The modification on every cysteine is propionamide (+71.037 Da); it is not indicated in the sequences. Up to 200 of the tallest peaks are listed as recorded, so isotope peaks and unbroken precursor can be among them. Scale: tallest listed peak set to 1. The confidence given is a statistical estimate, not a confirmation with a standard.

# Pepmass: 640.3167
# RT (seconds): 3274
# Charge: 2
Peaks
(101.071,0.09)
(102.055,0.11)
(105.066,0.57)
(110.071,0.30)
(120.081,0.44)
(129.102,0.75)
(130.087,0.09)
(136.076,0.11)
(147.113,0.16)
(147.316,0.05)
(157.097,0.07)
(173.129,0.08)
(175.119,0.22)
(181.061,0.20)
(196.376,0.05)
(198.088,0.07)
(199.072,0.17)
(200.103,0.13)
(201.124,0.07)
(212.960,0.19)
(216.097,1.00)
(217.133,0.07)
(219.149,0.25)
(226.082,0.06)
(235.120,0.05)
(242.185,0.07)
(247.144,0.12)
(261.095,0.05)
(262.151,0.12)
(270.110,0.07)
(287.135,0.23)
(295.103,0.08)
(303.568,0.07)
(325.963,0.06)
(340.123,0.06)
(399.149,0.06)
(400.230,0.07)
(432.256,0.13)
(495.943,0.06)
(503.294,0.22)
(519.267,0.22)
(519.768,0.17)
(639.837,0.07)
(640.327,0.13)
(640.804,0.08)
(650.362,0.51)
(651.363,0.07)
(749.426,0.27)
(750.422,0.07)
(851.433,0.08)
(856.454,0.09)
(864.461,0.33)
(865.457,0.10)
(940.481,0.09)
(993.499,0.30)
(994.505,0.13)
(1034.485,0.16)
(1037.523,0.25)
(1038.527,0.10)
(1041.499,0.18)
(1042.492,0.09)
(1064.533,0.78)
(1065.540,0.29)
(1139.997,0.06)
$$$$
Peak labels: y1 +R (175.119); y2 +S (262.151); y4 +AV (432.256); y5 +A (503.294); y6 +F (650.362); y7 +V (749.426); y8 +D (864.461); y9 +E (993.499); y10 +A (1064.533); b2 +SQ (216.097); b3 +A (287.135); b2-H2O (198.088); b2-NH3 (199.072); b3-NH3 (270.110); b4-NH3 (399.149); internal QA (200.103); internal VF-CO (219.149); internal VF (247.144); Q immonium (101.071); E immonium (102.055); F immonium (120.081); y6 isotope (651.363); y8 isotope (865.457); y9 isotope (994.505); y10 isotope (1065.540)
Candidates:
#1 SQAEDVFAAVSR: 0.99
PTMs: none; Mass error: -1.2 ppm; Intensity explained: 55%; Protein match: Ectonucleoside triphosphate diphosphohydrolase 8 (ENTPD8, A0JND9)

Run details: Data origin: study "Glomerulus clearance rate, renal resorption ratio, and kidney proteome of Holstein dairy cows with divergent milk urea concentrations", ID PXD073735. Source species: Bos taurus. Sample details: strain: German Holstein; material: kidney cortex and medulla; medium: total mixed ration, 15% crude protein. The digest was prepared with trypsin. The instrument was Q Exactive HF.